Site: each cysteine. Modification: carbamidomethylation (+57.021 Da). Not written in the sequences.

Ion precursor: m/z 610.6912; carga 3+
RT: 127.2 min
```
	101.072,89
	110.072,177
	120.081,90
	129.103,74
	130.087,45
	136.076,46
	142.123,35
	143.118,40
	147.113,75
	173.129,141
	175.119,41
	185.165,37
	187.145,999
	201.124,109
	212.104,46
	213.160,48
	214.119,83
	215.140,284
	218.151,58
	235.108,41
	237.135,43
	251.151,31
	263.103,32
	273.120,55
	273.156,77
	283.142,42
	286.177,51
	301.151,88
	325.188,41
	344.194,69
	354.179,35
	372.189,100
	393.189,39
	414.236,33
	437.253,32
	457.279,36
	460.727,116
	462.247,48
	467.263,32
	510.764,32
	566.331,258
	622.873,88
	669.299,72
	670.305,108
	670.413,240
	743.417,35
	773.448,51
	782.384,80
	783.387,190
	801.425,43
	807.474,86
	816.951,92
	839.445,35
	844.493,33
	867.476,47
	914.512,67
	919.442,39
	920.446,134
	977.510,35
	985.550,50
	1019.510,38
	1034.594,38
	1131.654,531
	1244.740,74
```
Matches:
#1 TIASGGVLPNIHPELLAK (high)
Mods: none; Calculated monoisotopic mass: 1829.0411 Da; Explained intensity: 61%; Bond coverage: 9 of 17; Protein match: Core histone macro-H2A.1 (MACROH2A1, O75367); Position in protein: 99-116; Observed mass: 1829.052 Da
Assigned peaks: 187.145 a2; 1131.654 y10; 215.140 b2; 566.331 y10^2+; 670.413 y6; 110.072 imm(H); 201.124 y2-NH3; 301.151 internal SGGV; 622.873 y11^2+; 807.474 y7; 214.119 internal GGV; 147.113 y1; 129.103 y1-H2O; 1244.740 y11; 218.151 y2; 273.120 internal ASGG; 286.177 b3; 213.160 internal VL; 462.247 internal PNIH; 212.104 internal PN; 130.087 y1-NH3; 325.188 internal LPN; 1034.594 y9; 185.165 internal VL-CO; 251.151 internal IH

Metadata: The sample analysed here came from Homo sapiens. Sample conditions: material: stimulated saliva; extract: LysC and trypsin digest; method: nano-LC C18 reversed phase, Q Exactive HF, top12 DDA HCD. How were the ions fragmented? By HCD.